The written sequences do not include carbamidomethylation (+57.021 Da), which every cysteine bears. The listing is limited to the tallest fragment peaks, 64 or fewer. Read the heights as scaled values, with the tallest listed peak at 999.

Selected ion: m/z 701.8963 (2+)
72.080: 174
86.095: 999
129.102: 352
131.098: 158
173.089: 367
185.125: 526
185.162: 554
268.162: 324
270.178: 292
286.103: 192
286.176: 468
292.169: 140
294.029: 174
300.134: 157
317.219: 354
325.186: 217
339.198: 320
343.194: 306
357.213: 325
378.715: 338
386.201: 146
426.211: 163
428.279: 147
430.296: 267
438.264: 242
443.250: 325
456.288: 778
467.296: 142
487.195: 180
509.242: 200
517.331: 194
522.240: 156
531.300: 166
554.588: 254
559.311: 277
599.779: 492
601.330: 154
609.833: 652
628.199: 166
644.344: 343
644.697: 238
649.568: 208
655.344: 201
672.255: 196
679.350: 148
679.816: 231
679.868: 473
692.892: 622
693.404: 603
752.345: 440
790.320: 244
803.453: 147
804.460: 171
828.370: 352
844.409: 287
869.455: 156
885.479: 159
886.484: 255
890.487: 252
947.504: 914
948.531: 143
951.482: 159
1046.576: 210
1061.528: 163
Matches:
#1 ALTAVGSGQTSLGIK (99%)
Modifications: none
Molecular formula: C60H107N17O21
Order not shown by the fragments: A1-L2, G8-T10, G13-K15
Fragment assignments:
m/z 86.095: imm(L/I)
m/z 947.504: y10
m/z 456.288: b5
m/z 609.833: y13++
m/z 692.892: p-H2O++
m/z 185.125: b2
m/z 286.176: b3
m/z 173.089: int(TA)
m/z 317.219: y3
m/z 129.102: y1-H2O
m/z 357.213: b4
m/z 268.162: b3-H2O
m/z 339.198: b4-H2O
m/z 559.311: y12++
m/z 430.296: y4
m/z 890.487: y9
m/z 438.264: b5-H2O
m/z 1046.576: y11
m/z 517.331: y5
m/z 72.080: imm(V)
m/z 601.330: y13-NH3++
m/z 803.453: y8

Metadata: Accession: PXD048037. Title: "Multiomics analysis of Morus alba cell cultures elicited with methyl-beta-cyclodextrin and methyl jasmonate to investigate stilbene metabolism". Material from Morus alba was analysed. Peptides were produced with trypsin as the protease. Fragmentation by CID; spectra measured on 6550 iFunnel Q-TOF LC/MS.